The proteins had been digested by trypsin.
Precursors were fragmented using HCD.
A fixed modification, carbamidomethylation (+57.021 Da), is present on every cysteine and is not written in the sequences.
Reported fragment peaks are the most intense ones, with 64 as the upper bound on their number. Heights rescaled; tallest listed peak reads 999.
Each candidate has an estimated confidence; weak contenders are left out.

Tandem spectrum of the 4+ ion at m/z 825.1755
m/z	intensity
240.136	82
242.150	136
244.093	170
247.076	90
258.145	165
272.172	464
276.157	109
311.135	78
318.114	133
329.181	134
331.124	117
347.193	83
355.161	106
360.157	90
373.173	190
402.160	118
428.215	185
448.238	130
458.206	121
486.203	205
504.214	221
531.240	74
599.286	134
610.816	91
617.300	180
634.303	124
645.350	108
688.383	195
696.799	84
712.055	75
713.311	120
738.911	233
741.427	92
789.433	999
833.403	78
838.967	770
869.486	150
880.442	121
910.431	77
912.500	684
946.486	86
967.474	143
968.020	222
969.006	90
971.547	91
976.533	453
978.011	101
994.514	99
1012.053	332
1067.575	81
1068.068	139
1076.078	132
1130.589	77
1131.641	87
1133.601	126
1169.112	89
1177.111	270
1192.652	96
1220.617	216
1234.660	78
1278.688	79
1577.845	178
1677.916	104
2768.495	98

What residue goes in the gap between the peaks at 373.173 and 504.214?
The residue mass of methionine (M) is 131.040, which matches the gap of 131.041.

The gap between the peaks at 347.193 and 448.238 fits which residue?
The gap amounts to 101.045; the matching residue is threonine (T) at residue mass 101.048.

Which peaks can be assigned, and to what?
* 276.157 = y2
* 347.193 = y3
* 448.238 = y4
* 971.547 = y9
* 688.383 = y12++
* 738.911 = y13++
* 1577.845 = y14
* 789.433 = y14++
* 838.967 = y15++
* 912.500 = y16++
* 976.533 = y17++
* 1012.053 = y18++
* 1076.078 = y19++
* 1133.601 = y20++
* 1177.111 = y21++
* 258.145 = b3
* 373.173 = b4
* 504.214 = b5
* 617.300 = b6
* 329.181 = y3-H2O
* 968.020 = y17-NH3++
* 1067.575 = y19-NH3++
* 240.136 = b3-H2O
* 355.161 = b4-H2O
* 486.203 = b5-H2O
* 599.286 = b6-H2O
* 242.150 = int. IQ
* 244.093 = int. DQ
* 247.076 = int. DM
* 318.114 = int. ADM
* 331.124 = int. SDQ
* 360.157 = int. DMI
* 402.160 = int. SDQA
* 1068.068 = y19-NH3++ isotope

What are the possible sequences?
SVADMIQSLSDQAQFVTTTFRPELLATAEK, probability 99%
Probable co-eluting peptide: SSSILDLFDQFPGVSFVTGDDVK, 3+, precursor 825.08. Ions: y6 634.303, y8 880.442, y9 967.474, y12 1220.617